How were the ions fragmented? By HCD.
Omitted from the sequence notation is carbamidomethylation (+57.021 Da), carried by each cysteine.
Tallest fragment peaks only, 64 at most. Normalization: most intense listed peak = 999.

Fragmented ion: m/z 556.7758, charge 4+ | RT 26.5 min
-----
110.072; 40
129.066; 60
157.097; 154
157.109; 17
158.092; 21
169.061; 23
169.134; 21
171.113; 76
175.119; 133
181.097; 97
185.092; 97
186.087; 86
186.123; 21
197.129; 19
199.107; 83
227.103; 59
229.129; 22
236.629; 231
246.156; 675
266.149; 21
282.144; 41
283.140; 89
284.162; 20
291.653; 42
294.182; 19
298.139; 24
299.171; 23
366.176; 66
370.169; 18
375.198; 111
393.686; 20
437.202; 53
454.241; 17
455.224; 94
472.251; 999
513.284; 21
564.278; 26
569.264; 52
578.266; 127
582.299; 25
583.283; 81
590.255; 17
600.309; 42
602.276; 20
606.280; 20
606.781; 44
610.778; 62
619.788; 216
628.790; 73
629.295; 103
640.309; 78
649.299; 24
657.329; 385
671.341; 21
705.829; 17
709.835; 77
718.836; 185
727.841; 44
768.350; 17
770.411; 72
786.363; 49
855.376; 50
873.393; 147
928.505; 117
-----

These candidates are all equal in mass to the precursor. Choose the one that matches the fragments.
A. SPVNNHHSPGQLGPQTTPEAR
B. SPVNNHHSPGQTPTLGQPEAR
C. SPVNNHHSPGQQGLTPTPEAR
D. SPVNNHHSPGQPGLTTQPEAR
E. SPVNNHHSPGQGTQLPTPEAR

Choose B, SPVNNHHSPGQTPTLGQPEAR. Ion types: b and y; matched: 13 for A, 18 for B, 13 for C, 14 for D and 14 for E.

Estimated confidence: confident
What each peak is:
* 110.072 = imm. H
* 157.097 = a2
* 157.109 = y1-H2O
* 158.092 = y1-NH3
* 169.134 = internal-PV-CO
* 171.113 = internal-LG
* 175.119 = y1
* 181.097 = internal-TP-H2O
* 185.092 = b2
* 186.087 = internal-GQ
* 197.129 = internal-PV
* 199.107 = internal-TP
* 227.103 = internal-PE
* 229.129 = y2-NH3
* 236.629 = y4^2
* 246.156 = y2
* 266.149 = b3-H2O
* 283.140 = internal-PGQ
* 284.162 = b3
* 291.653 = y5-H2O^2
* 298.139 = internal-PEA
* 299.171 = internal-LGQ
* 370.169 = internal-SPGQ
* 375.198 = y3
* 393.686 = b7^2
* 437.202 = b8^2
* 454.241 = y4-H2O
* 455.224 = y4-NH3
* 472.251 = y4
* 569.264 = b11-H2O^2
* 578.266 = b11^2
* 582.299 = y5-H2O
* 583.283 = y5-NH3
* 600.309 = y5
* 619.788 = b12-H2O^2
* 628.790 = b12^2
* 629.295 = b12^2+i
* 640.309 = y6-NH3
* 649.299 = b6
* 657.329 = y6
* 718.836 = b14-H2O^2
* 727.841 = b14^2
* 768.350 = b7-H2O
* 770.411 = y7
* 786.363 = b7
* 873.393 = b8